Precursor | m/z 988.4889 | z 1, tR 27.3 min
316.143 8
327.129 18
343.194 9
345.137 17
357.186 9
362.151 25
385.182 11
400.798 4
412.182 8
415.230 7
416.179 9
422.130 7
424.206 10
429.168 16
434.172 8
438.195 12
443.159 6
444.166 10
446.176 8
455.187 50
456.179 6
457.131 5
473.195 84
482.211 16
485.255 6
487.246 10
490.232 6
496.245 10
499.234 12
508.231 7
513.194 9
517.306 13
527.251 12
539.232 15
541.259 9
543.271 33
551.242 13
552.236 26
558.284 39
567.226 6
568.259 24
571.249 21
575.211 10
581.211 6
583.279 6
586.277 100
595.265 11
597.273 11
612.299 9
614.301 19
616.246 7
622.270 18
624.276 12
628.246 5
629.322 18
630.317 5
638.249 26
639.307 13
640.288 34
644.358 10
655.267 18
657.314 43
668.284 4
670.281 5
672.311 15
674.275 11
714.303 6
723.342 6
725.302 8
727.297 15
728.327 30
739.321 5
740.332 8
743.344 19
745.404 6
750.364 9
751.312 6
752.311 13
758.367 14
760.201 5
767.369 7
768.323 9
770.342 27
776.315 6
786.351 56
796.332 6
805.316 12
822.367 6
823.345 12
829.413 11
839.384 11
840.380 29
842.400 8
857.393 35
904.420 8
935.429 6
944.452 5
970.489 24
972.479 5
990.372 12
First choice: NETQIAEAL 90%; SQEQLAAEL 10%
Molecular formula: C41H69N11O17 | Theoretical neutral mass: 987.4873 Da | Mass error: -5.7 ppm | Share of listed intensity explained: 36% | Bonds covered: 7 of 8 | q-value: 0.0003 | Source protein: Protein zyg-11 homolog B (ZYG11B, Q9C0D3) | Protein positions: 323-331 | Protein's organism: Homo sapiens | Observed mass: 987.482 Da | Stretches of unproven order: N1-E2
Fragment matches, assuming the first:
343.194	internal TQI
345.137	b3+
455.187	b4-H2O+
473.195	b4+
558.284	a5+
586.277	b5+
629.322	a6+
630.317	a6+ 13C
639.307	b6-H2O+
640.288	b6-NH3+
644.358	y6+
657.314	b6+
745.404	y7+
758.367	a7+
786.351	b7+
839.384	b8-H2O+
857.393	b8+

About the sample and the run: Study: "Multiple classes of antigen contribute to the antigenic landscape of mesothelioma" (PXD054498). The sample comes from Homo sapiens. Sample details: material: pleural effusion cells; clinical group: epithelioid malignant pleural mesothelioma; extract: HLA class I peptides (W6/32 immunoprecipitation). No digest: the peptides were measured without adding a protease. MS instrument: Bruker Daltonics timsTOF series.